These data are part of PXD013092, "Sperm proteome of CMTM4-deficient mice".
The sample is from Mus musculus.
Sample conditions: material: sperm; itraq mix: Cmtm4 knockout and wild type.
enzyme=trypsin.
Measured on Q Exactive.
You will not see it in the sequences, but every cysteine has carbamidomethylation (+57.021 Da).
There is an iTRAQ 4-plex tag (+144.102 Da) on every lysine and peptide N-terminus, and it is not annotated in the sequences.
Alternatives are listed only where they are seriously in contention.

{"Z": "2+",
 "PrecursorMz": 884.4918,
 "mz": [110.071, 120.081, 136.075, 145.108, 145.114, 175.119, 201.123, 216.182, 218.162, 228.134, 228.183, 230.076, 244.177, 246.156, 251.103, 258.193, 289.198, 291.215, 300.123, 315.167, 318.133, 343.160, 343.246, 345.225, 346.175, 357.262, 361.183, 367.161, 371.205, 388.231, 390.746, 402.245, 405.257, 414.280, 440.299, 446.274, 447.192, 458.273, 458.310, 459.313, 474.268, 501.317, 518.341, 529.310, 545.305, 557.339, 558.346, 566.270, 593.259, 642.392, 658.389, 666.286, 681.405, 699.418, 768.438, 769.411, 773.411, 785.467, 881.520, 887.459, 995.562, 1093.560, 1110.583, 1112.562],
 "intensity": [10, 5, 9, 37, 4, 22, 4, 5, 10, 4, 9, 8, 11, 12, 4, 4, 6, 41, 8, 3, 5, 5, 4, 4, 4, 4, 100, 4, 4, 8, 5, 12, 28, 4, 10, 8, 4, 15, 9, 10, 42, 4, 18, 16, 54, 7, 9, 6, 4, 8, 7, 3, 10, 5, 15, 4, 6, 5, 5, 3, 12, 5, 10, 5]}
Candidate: TDIAIN(deam)NISYLNK
Match probability: 0.99
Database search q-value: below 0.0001
Assignments:
291.215 → y1
405.257 → y2
518.341 → y3
681.405 → y4
768.438 → y5
881.520 → y6
995.562 → y7
1110.583 → y8
246.156 → b1
361.183 → b2
474.268 → b3
545.305 → b4
658.389 → b5
773.411 → b6
887.459 → b7
388.231 → y2-NH3
501.317 → y3-NH3
1093.560 → y8-NH3
218.162 → a1
446.274 → a3
201.123 → IS internal
228.134 → NI internal
230.076 → N(deam)N internal
251.103 → SY internal
315.167 → NIS internal
343.160 → IN(deam)N internal
136.075 → Y immonium
145.108 → intact tag